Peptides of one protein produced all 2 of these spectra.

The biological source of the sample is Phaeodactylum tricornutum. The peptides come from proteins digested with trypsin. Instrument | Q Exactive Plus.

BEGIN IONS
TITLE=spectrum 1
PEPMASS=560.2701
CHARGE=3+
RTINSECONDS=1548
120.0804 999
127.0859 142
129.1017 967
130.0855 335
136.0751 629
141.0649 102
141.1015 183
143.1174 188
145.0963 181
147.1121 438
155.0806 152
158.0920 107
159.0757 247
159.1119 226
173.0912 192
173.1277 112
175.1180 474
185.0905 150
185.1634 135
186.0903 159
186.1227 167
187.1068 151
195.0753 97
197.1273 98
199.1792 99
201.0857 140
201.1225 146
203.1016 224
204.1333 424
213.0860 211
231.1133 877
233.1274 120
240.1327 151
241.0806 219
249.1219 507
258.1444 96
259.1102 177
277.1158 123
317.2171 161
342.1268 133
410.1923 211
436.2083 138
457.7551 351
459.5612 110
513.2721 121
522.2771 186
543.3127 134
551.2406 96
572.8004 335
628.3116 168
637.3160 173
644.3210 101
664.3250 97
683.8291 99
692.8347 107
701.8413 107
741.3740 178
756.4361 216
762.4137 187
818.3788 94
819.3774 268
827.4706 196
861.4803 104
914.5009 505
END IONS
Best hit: EFEETESAGRPELGK (high)
Fragment annotation:
120.0804	imm. F
129.1017	y1-H2O
130.0855	y1-NH3
141.0649	SA-H2O internal
147.1121	y1
159.0757	SA internal
159.1119	y3^2
186.1227	y2-H2O
187.1068	y2-NH3
204.1333	y2
249.1219	a2
259.1102	b2-H2O
277.1158	b2
317.2171	y3
457.7551	y9^2
513.2721	y10-H2O^2
522.2771	y10^2
543.3127	y5
572.8004	y11^2
628.3116	y12-H2O^2
637.3160	y12^2
692.8347	y13-H2O^2
701.8413	y13^2
756.4361	y7
827.4706	y8
914.5009	y9

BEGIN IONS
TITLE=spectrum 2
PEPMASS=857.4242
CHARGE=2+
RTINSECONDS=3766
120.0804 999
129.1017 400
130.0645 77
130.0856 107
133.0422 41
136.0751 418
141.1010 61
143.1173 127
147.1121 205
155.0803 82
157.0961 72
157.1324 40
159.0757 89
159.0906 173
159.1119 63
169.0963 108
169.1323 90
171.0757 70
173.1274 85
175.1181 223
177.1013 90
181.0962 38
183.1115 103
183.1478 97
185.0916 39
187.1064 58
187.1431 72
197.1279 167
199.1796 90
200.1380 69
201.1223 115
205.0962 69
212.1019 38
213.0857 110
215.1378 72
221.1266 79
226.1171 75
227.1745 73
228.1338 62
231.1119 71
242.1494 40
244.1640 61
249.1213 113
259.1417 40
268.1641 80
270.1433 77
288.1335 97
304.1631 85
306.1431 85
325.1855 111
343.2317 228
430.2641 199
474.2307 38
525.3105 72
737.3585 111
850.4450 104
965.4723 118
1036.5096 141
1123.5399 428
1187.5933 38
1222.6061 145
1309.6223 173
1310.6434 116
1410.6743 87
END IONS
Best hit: VGFTSVSADLC[Carbamidomethyl]FSPVK (fairly high)
Fragment annotation:
120.0804	imm. F
129.1017	a2
130.0856	y1-NH3
133.0422	imm. C(cam)
147.1121	y1
157.0961	b2
159.0757	SA internal
159.1119	SV-CO internal
169.0963	SV-H2O internal
169.1323	PV-CO internal
177.1013	GF-CO internal
185.0916	SP internal
187.1064	SV internal
197.1279	PV internal
205.0962	GF internal
221.1266	FT-CO internal
231.1119	FT-H2O internal
249.1213	FT internal
288.1335	GFT-H2O internal
304.1631	b3
306.1431	GFT internal
343.2317	y3
430.2641	y4
474.2307	b5-H2O
737.3585	y6
850.4450	y7
965.4723	y8
1036.5096	y9
1123.5399	y10
1222.6061	y11
1410.6743	y13

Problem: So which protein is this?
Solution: UTP-monosaccharide-1-phosphate uridylyltransferase (PHATRDRAFT_54493, B7FZ25).

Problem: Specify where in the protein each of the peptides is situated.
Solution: EFEETESAGRPELGK (102-116), VGFTSVSADLCFSPVK (416-431).

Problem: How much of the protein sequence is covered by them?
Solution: Coverage: 31 of 600 residues, 5%.